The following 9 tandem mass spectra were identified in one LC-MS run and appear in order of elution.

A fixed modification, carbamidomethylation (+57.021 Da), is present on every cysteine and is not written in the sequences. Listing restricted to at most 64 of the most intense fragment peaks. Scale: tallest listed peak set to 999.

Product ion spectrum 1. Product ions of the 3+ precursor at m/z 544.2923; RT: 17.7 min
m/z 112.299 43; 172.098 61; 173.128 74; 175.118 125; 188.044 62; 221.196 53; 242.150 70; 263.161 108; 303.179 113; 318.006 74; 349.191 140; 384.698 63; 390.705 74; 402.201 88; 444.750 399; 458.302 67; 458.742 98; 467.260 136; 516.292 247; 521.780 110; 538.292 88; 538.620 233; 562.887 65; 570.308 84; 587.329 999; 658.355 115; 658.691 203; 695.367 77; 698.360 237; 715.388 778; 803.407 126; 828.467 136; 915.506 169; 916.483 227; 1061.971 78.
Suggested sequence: RNKSTESLQANVQR
Confidence: 99%
Other contenders: none close
Precursor mass error: +0.2 ppm
Taxon: Homo sapiens
Assignments:
m/z 112.299 43 (?); 172.098 61 (?); 173.128 74 (?); 175.118 125 (y1+); 188.044 62 (?); 221.196 53 (?); 242.150 70 (internal LQ); 263.161 108 (?); 303.179 113 (y2+); 318.006 74 (?); 349.191 140 (?); 384.698 63 (?); 390.705 74 (?); 402.201 88 (b7++); 444.750 399 (?); 458.302 67 (?); 458.742 98 (b8++); 467.260 136 (?); 516.292 247 (y4+); 521.780 110 (?); 538.292 88 (p-H2O+++); 538.620 233 (p-NH3+++); 562.887 65 (?); 570.308 84 (b5-NH3+); 587.329 999 (b5+); 658.355 115 (?); 658.691 203 (?); 695.367 77 (?); 698.360 237 (b6-H2O+); 715.388 778 (y6+); 803.407 126 (b7+); 828.467 136 (y7+); 915.506 169 (y8+); 916.483 227 (b8+); 1061.971 78 (?).

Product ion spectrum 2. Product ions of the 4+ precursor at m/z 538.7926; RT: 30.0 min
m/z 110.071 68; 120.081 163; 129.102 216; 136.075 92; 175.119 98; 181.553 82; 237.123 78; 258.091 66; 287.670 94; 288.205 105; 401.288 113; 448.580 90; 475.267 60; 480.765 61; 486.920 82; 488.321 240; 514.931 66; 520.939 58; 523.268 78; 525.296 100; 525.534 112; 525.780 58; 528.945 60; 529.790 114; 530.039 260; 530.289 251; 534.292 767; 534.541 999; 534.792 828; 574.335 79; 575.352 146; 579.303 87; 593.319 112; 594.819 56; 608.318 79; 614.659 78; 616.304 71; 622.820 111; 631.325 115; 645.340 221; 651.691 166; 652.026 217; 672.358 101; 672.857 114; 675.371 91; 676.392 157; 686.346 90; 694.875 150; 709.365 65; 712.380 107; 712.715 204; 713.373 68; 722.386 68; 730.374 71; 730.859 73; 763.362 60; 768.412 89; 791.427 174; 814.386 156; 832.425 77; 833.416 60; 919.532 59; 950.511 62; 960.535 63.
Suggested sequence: QALQRELQHEKDTSSLLR
Confidence: 99%
Other contenders: none close
Precursor mass error: +0.8 ppm
Taxon: Homo sapiens
Assignments:
m/z 110.071 68 (H immonium); 120.081 163 (?); 129.102 216 (?); 136.075 92 (?); 175.119 98 (y1+); 181.553 82 (?); 237.123 78 (?); 258.091 66 (?); 287.670 94 (?); 288.205 105 (y2+); 401.288 113 (y3+); 448.580 90 (?); 475.267 60 (b8-H2O++); 480.765 61 (?); 486.920 82 (?); 488.321 240 (y4+); 514.931 66 (?); 520.939 58 (?); 523.268 78 (internal QHEK); 525.296 100 (?); 525.534 112 (?); 525.780 58 (?); 528.945 60 (?); 529.790 114 (?); 530.039 260 (?); 530.289 251 (?); 534.292 767 (p-H2O++++); 534.541 999 (p-NH3++++); 534.792 828 (p-NH3++++ iso1); 574.335 79 (?); 575.352 146 (y5+); 579.303 87 (?); 593.319 112 (y10++); 594.819 56 (?); 608.318 79 (b10-H2O++); 614.659 78 (?); 616.304 71 (?); 622.820 111 (?); 631.325 115 (?); 645.340 221 (?); 651.691 166 (y16+++); 652.026 217 (y16+++ iso1); 672.358 101 (b11-H2O++); 672.857 114 (b11-NH3++); 675.371 91 (y17+++); 676.392 157 (y6+); 686.346 90 (?); 694.875 150 (?); 709.365 65 (b6-NH3+); 712.380 107 (?); 712.715 204 (?); 713.373 68 (?); 722.386 68 (?); 730.374 71 (b12-NH3++); 730.859 73 (?); 763.362 60 (?); 768.412 89 (?); 791.427 174 (y7+); 814.386 156 (?); 832.425 77 (?); 833.416 60 (?); 919.532 59 (y8+); 950.511 62 (b8-NH3+); 960.535 63 (?).

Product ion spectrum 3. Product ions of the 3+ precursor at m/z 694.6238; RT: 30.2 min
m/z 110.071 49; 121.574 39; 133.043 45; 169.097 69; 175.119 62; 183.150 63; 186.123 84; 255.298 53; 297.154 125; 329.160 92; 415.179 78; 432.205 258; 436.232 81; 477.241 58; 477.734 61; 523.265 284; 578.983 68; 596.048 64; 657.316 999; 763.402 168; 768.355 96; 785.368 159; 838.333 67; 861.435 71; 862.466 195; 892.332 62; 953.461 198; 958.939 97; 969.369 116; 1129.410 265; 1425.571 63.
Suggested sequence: AWGHPCEMCPAQPQPCR
Confidence: 90%
Other contenders: none close
Precursor mass error: +0.4 ppm
Taxon: Homo sapiens
Assignments:
m/z 110.071 49 (H immonium); 121.574 39 (?); 133.043 45 (C(cam) immonium); 169.097 69 (internal PA); 175.119 62 (y1+); 183.150 63 (?); 186.123 84 (?); 255.298 53 (?); 297.154 125 (internal PAQ); 329.160 92 (y5++); 415.179 78 (y3-NH3+); 432.205 258 (y3+); 436.232 81 (?); 477.241 58 (y8++); 477.734 61 (?); 523.265 284 (?); 578.983 68 (?); 596.048 64 (?); 657.316 999 (y5+); 763.402 168 (?); 768.355 96 (y6-NH3+); 785.368 159 (y6+); 838.333 67 (b7+); 861.435 71 (?); 862.466 195 (?); 892.332 62 (?); 953.461 198 (y8+); 958.939 97 (?); 969.369 116 (b8+); 1129.410 265 (b9+); 1425.571 63 (b12+).

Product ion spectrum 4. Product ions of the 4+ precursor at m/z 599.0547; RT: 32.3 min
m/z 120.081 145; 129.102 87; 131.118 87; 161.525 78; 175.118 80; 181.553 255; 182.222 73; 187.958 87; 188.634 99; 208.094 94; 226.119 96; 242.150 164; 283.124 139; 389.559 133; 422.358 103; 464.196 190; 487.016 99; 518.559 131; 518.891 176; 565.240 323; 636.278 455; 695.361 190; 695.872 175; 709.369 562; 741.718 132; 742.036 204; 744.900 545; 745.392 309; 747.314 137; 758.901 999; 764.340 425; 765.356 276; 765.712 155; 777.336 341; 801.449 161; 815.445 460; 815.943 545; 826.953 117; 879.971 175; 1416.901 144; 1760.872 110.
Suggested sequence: VALGREQSAREGYVLQATCER
Confidence: 90%
Other contenders: none close
Precursor mass error: -0.9 ppm
Taxon: Homo sapiens
Assignments:
m/z 120.081 145 (?); 129.102 87 (?); 131.118 87 (?); 161.525 78 (?); 175.118 80 (y1+); 181.553 255 (?); 182.222 73 (?); 187.958 87 (?); 188.634 99 (?); 208.094 94 (?); 226.119 96 (?); 242.150 164 (internal LQ); 283.124 139 (y4++); 389.559 133 (?); 422.358 103 (?); 464.196 190 (y3+); 487.016 99 (?); 518.559 131 (?); 518.891 176 (?); 565.240 323 (y4+); 636.278 455 (y5+); 695.361 190 (?); 695.872 175 (?); 709.369 562 (b13++); 741.718 132 (y19+++); 742.036 204 (?); 744.900 545 (?); 745.392 309 (?); 747.314 137 (y6-NH3+); 758.901 999 (b14++); 764.340 425 (y6+); 765.356 276 (?); 765.712 155 (?); 777.336 341 (?); 801.449 161 (?); 815.445 460 (b15++); 815.943 545 (b15++ iso1); 826.953 117 (?); 879.971 175 (?); 1416.901 144 (?); 1760.872 110 (?).

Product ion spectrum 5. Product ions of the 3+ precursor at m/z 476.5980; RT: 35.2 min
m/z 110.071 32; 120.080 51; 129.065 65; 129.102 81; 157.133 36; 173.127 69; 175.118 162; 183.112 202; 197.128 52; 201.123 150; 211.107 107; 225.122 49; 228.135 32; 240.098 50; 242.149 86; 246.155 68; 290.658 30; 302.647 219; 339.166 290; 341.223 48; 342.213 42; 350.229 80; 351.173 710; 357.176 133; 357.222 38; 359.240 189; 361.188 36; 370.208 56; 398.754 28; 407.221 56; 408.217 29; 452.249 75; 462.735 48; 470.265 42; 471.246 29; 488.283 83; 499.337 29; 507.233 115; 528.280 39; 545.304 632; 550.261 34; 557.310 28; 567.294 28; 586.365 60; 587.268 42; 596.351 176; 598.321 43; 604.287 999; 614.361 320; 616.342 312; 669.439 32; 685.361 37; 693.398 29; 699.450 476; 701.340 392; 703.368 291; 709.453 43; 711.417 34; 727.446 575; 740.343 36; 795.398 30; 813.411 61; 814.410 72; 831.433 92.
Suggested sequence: SIRGLSLPPACTR
Confidence: 99%
Other contenders: none close
Precursor mass error: +0.5 ppm
Assignments:
m/z 110.071 32 (?); 120.080 51 (?); 129.065 65 (?); 129.102 81 (?); 157.133 36 (?); 173.127 69 (a2+); 175.118 162 (y1+); 183.112 202 (b2-H2O+); 197.128 52 (?); 201.123 150 (b2+); 211.107 107 (?); 225.122 49 (?); 228.135 32 (?); 240.098 50 (?); 242.149 86 (?); 246.155 68 (?); 290.658 30 (?); 302.647 219 (y5++); 339.166 290 (?); 341.223 48 (?); 342.213 42 (?); 350.229 80 (?); 351.173 710 (y6++); 357.176 133 (?); 357.222 38 (b3+); 359.240 189 (?); 361.188 36 (?); 370.208 56 (?); 398.754 28 (?); 407.221 56 (?); 408.217 29 (?); 452.249 75 (?); 462.735 48 (?); 470.265 42 (?); 471.246 29 (?); 488.283 83 (b10-NH3++); 499.337 29 (?); 507.233 115 (y4+); 528.280 39 (?); 545.304 632 (?); 550.261 34 (?); 557.310 28 (?); 567.294 28 (?); 586.365 60 (a6+); 587.268 42 (?); 596.351 176 (b6-H2O+); 598.321 43 (?); 604.287 999 (y5+); 614.361 320 (b6+); 616.342 312 (?); 669.439 32 (?); 685.361 37 (?); 693.398 29 (?); 699.450 476 (a7+); 701.340 392 (y6+); 703.368 291 (?); 709.453 43 (?); 711.417 34 (?); 727.446 575 (b7+); 740.343 36 (?); 795.398 30 (?); 813.411 61 (?); 814.410 72 (?); 831.433 92 (?).

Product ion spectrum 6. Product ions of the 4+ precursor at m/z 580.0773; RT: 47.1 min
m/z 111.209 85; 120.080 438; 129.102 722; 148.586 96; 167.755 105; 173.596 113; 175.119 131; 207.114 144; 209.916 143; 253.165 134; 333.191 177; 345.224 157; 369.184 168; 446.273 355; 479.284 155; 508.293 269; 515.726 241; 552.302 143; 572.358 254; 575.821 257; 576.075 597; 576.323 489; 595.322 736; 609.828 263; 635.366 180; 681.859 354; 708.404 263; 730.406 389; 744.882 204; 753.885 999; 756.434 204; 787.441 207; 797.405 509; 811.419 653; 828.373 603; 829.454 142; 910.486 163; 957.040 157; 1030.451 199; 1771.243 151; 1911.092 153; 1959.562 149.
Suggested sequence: KYDASLKELAQLKEQGLLNR
Confidence: 90%
Other contenders: none close
Precursor mass error: -0.0 ppm
Taxon: Homo sapiens
Assignments:
m/z 111.209 85 (?); 120.080 438 (?); 129.102 722 (?); 148.586 96 (?); 167.755 105 (?); 173.596 113 (?); 175.119 131 (y1+); 207.114 144 (?); 209.916 143 (?); 253.165 134 (?); 333.191 177 (?); 345.224 157 (?); 369.184 168 (?); 446.273 355 (?); 479.284 155 (y8++); 508.293 269 (?); 515.726 241 (?); 552.302 143 (?); 572.358 254 (y5+); 575.821 257 (p-NH3++++); 576.075 597 (p-NH3++++ iso1); 576.323 489 (p-NH3++++ iso2); 595.322 736 (?); 609.828 263 (?); 635.366 180 (y11++); 681.859 354 (?); 708.404 263 (?); 730.406 389 (y19+++); 744.882 204 (?); 753.885 999 (?); 756.434 204 (y13++); 787.441 207 (?); 797.405 509 (?); 811.419 653 (?); 828.373 603 (?); 829.454 142 (y7+); 910.486 163 (?); 957.040 157 (?); 1030.451 199 (?); 1771.243 151 (?); 1911.092 153 (y17+); 1959.562 149 (?).

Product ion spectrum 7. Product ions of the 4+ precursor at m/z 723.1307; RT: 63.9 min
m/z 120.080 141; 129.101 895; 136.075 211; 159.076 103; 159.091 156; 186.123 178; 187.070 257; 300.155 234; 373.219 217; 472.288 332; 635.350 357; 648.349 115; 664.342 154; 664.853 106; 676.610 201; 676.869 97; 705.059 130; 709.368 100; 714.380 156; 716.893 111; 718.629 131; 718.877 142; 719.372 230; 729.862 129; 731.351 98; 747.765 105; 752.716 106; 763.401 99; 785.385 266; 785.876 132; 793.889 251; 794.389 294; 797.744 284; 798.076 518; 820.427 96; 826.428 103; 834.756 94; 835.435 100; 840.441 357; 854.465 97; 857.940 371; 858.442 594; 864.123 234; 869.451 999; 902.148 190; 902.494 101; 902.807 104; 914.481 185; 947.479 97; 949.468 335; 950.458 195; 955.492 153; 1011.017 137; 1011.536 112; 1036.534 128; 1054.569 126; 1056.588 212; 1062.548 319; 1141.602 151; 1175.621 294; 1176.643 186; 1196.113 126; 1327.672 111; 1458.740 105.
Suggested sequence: GEIAKSYAELIKQMWSGKFSYVTPR
Confidence: 99%
Other contenders: none close
Precursor mass error: +1.5 ppm
Taxon: Homo sapiens
Assignments:
m/z 120.080 141 (F immonium); 129.101 895 (?); 136.075 211 (Y immonium); 159.076 103 (a2+); 159.091 156 (W immonium); 186.123 178 (internal GK); 187.070 257 (b2+); 300.155 234 (b3+); 373.219 217 (y3+); 472.288 332 (y4+); 635.350 357 (y5+); 648.349 115 (?); 664.342 154 (y11++); 664.853 106 (?); 676.610 201 (y23++++); 676.869 97 (?); 705.059 130 (?); 709.368 100 (?); 714.380 156 (y18+++); 716.893 111 (?); 718.629 131 (p-H2O++++); 718.877 142 (p-NH3++++); 719.372 230 (?); 729.862 129 (y12++); 731.351 98 (?); 747.765 105 (?); 752.716 106 (?); 763.401 99 (?); 785.385 266 (y13-NH3++); 785.876 132 (?); 793.889 251 (y13++); 794.389 294 (y13++ iso1); 797.744 284 (y20+++); 798.076 518 (y20+++ iso1); 820.427 96 (b8+); 826.428 103 (?); 834.756 94 (?); 835.435 100 (?); 840.441 357 (y21+++); 854.465 97 (?); 857.940 371 (y14++); 858.442 594 (y14++ iso1); 864.123 234 (y22+++); 869.451 999 (y7+); 902.148 190 (?); 902.494 101 (?); 902.807 104 (?); 914.481 185 (y15++); 947.479 97 (?); 949.468 335 (b9+); 950.458 195 (?); 955.492 153 (?); 1011.017 137 (b18++); 1011.536 112 (?); 1036.534 128 (?); 1054.569 126 (y9+); 1056.588 212 (?); 1062.548 319 (b10+); 1141.602 151 (y10+); 1175.621 294 (b11+); 1176.643 186 (?); 1196.113 126 (y20++); 1327.672 111 (y11+); 1458.740 105 (?).

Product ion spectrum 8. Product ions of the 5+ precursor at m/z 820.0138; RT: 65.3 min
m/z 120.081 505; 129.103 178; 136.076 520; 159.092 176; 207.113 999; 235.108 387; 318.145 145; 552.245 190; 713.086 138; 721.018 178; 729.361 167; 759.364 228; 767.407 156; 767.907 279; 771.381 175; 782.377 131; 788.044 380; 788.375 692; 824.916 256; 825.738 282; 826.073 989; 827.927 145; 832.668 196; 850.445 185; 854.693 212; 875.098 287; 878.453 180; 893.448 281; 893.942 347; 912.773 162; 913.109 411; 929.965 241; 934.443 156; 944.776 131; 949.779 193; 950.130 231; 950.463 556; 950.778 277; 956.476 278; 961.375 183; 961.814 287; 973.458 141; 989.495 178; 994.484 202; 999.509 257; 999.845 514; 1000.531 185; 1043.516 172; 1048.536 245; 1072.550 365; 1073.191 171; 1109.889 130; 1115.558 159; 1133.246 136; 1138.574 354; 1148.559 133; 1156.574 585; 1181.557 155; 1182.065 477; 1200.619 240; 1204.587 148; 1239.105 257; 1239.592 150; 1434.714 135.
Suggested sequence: SFYTAIAQAFLSNEKLPNLECIQNANKGTHTSLMQR
Confidence: 90%
Other contenders: none close
Precursor mass error: +0.5 ppm
Taxon: Homo sapiens
Assignments:
m/z 120.081 505 (F immonium); 129.103 178 (?); 136.076 520 (Y immonium); 159.092 176 (?); 207.113 999 (a2+); 235.108 387 (b2+); 318.145 145 (?); 552.245 190 (b5-H2O+); 713.086 138 (?); 721.018 178 (?); 729.361 167 (y13++); 759.364 228 (?); 767.407 156 (?); 767.907 279 (?); 771.381 175 (y20+++); 782.377 131 (?); 788.044 380 (?); 788.375 692 (?); 824.916 256 (?); 825.738 282 (?); 826.073 989 (?); 827.927 145 (?); 832.668 196 (?); 850.445 185 (?); 854.693 212 (?); 875.098 287 (?); 878.453 180 (?); 893.448 281 (?); 893.942 347 (?); 912.773 162 (?); 913.109 411 (?); 929.965 241 (y16++); 934.443 156 (?); 944.776 131 (?); 949.779 193 (?); 950.130 231 (?); 950.463 556 (?); 950.778 277 (?); 956.476 278 (y8-NH3+); 961.375 183 (?); 961.814 287 (y25+++); 973.458 141 (?); 989.495 178 (b18-H2O++); 994.484 202 (y17++); 999.509 257 (y26+++); 999.845 514 (y26+++ iso1); 1000.531 185 (?); 1043.516 172 (?); 1048.536 245 (y27+++); 1072.550 365 (?); 1073.191 171 (?); 1109.889 130 (?); 1115.558 159 (?); 1133.246 136 (?); 1138.574 354 (y30+++); 1148.559 133 (?); 1156.574 585 (y20++); 1181.557 155 (?); 1182.065 477 (?); 1200.619 240 (?); 1204.587 148 (y21-NH3++); 1239.105 257 (?); 1239.592 150 (?); 1434.714 135 (?).

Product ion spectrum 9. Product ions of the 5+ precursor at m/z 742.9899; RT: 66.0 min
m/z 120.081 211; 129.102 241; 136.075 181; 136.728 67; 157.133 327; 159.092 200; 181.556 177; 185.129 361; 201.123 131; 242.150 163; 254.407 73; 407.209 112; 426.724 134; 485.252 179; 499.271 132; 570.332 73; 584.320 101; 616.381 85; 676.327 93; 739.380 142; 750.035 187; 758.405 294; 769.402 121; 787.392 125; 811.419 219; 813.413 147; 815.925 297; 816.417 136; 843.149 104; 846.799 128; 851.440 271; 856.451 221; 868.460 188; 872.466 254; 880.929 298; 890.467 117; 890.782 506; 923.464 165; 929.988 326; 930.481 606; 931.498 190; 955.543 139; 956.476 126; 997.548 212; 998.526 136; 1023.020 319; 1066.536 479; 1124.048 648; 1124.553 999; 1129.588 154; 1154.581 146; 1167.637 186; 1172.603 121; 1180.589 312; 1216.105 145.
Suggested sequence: LALEKANQELGLALDSWDLDFYTKRFQELQR
Confidence: 90%
Other contenders: none close
Precursor mass error: +0.7 ppm
Taxon: Homo sapiens
Assignments:
m/z 120.081 211 (F immonium); 129.102 241 (?); 136.075 181 (Y immonium); 136.728 67 (?); 157.133 327 (a2+); 159.092 200 (W immonium); 181.556 177 (?); 185.129 361 (b2+); 201.123 131 (?); 242.150 163 (internal LQ); 254.407 73 (?); 407.209 112 (?); 426.724 134 (?); 485.252 179 (?); 499.271 132 (b9++); 570.332 73 (?); 584.320 101 (b11++); 616.381 85 (?); 676.327 93 (?); 739.380 142 (p-H2O^5); 750.035 187 (?); 758.405 294 (y11++); 769.402 121 (?); 787.392 125 (y18+++); 811.419 219 (?); 813.413 147 (?); 815.925 297 (y12++); 816.417 136 (?); 843.149 104 (?); 846.799 128 (?); 851.440 271 (?); 856.451 221 (?); 868.460 188 (?); 872.466 254 (y13++); 880.929 298 (?); 890.467 117 (?); 890.782 506 (?); 923.464 165 (?); 929.988 326 (y14++); 930.481 606 (?); 931.498 190 (?); 955.543 139 (?); 956.476 126 (?); 997.548 212 (b9+); 998.526 136 (?); 1023.020 319 (y15++); 1066.536 479 (y16++); 1124.048 648 (y17++); 1124.553 999 (y17++ iso1); 1129.588 154 (?); 1154.581 146 (?); 1167.637 186 (b11+); 1172.603 121 (?); 1180.589 312 (y18++); 1216.105 145 (y19++).

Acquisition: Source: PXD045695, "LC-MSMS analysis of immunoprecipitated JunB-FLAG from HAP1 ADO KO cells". The origin of the sample is Homo sapiens. Sample conditions: strain: HAP1; material: cells; genotype: ADO knockout, transfected with JUNB-FLAG plasmid; health: chronic myelogenous leukemia derived cell line; treatment: non-targeting control siRNA; dose: 25 nM siRNA; medium: IMDM; extract: JUNB-FLAG immunoprecipitation (Flag-Trap), Arg-C digest. Spectra from Orbitrap Eclipse, fragmentation method HCD.